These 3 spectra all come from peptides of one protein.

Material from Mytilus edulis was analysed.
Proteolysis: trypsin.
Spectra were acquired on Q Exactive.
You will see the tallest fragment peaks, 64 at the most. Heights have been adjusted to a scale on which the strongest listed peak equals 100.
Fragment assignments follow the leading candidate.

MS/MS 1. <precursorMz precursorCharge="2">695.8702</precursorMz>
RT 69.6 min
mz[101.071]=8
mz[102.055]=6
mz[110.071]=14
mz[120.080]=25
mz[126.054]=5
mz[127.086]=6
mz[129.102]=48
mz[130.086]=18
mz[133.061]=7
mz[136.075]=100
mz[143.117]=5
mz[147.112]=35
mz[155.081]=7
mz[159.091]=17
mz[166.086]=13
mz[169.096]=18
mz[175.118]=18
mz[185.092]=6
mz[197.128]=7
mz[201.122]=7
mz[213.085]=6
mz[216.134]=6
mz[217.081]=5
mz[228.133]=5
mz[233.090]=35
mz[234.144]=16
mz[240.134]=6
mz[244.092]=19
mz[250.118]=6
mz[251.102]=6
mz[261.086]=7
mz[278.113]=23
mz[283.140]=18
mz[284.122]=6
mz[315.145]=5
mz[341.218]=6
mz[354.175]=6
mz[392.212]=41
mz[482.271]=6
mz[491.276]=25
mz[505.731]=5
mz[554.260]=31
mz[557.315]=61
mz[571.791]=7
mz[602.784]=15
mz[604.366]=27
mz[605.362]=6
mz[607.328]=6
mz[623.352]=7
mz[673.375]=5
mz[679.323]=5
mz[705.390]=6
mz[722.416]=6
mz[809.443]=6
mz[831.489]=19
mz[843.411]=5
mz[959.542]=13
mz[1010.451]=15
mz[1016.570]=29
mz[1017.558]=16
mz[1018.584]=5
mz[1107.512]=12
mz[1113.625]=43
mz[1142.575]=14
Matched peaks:
147.112 → y1+ +K
234.144 → y2+ +S
392.212 → y4+ +SA
491.276 → y5+ +V
604.366 → y6+ +L
831.489 → y8+ +NL
959.542 → y9+ +Q
1016.570 → y10+ +G
1113.625 → y11+ +P
557.315 → y11++
278.113 → b2+ +YN
129.102 → y1-H2O+
130.086 → y1-NH3+
216.134 → y2-H2O+
261.086 → b2-NH3+
250.118 → a2+
127.086 → int. PG-CO
155.081 → int. PG
228.133 → int. NL
283.140 → int. PGQ
341.218 → int. NLL
623.352 → int. PGQNLL
101.071 → immonium Q
136.075 → immonium Y
First choice: YNPGQNLLVSASK, probability 0.99

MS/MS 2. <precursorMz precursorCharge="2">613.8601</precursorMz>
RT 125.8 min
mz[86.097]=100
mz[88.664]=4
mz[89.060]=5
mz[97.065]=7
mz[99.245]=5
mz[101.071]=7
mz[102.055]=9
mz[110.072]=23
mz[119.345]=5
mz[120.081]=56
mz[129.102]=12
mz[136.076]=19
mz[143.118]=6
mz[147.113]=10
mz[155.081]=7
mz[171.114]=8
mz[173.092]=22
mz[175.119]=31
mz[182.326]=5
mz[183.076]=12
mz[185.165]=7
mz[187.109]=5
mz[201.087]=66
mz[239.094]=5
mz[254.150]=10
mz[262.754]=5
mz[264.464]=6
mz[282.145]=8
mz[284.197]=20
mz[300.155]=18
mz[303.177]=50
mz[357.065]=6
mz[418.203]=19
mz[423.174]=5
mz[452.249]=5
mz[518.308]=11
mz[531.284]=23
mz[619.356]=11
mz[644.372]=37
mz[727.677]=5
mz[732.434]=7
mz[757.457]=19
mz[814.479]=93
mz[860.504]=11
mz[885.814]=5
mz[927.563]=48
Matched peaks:
175.119 → y1+ +R
303.177 → y3+ +GA
418.203 → y4+ +D
531.284 → y5+ +L
644.372 → y6+ +L
757.457 → y7+ +L
814.479 → y8+ +G
927.563 → y9+ +L
201.087 → b2+ +EA
300.155 → b3+ +V
183.076 → b2-H2O+
282.145 → b3-H2O+
452.249 → b5-H2O+
102.055 → a1+
173.092 → a2+
143.118 → int. AV-CO
171.114 → int. AV
284.197 → int. AVL
86.097 → immonium L/I
First choice: EAVLGLLLDGAR, probability 0.99

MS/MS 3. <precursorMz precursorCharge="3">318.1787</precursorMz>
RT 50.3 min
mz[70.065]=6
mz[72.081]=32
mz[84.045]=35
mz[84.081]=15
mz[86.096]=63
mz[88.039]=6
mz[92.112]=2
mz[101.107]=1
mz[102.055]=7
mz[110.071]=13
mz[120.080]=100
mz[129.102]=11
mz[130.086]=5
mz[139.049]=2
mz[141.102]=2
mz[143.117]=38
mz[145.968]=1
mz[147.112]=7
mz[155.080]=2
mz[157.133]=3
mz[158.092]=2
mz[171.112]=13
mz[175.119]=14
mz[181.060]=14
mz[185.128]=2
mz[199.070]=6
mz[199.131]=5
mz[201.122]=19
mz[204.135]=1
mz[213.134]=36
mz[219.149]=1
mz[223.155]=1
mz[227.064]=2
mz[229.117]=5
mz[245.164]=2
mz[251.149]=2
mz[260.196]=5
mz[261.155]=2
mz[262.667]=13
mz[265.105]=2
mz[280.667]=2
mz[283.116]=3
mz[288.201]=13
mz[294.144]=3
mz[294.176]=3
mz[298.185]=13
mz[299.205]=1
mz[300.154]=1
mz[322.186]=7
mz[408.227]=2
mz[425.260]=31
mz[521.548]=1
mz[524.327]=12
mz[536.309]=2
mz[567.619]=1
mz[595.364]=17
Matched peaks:
175.119 → y1+ +R
288.201 → y2+ +I
425.260 → y3+ +H
213.134 → y3++
524.327 → y4+ +V
262.667 → y4++
595.364 → y5+ +A
298.185 → y5++
158.092 → y1-NH3+
227.064 → b2-H2O+
102.055 → a1+
143.117 → int. AV-CO
157.133 → int. LA-CO
171.112 → int. AV
185.128 → int. LA
201.122 → int. DL-CO
223.155 → int. HI-CO
229.117 → int. DL
251.149 → int. HI
300.154 → int. DLA
72.081 → immonium V
84.045 → immonium E-H2O
86.096 → immonium L/I
88.039 → immonium D
110.071 → immonium H
First choice: EDLAVHIR, probability 0.99

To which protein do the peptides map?
HECT-type E3 ubiquitin transferase (MEDL_43243, A0A8S3TA28).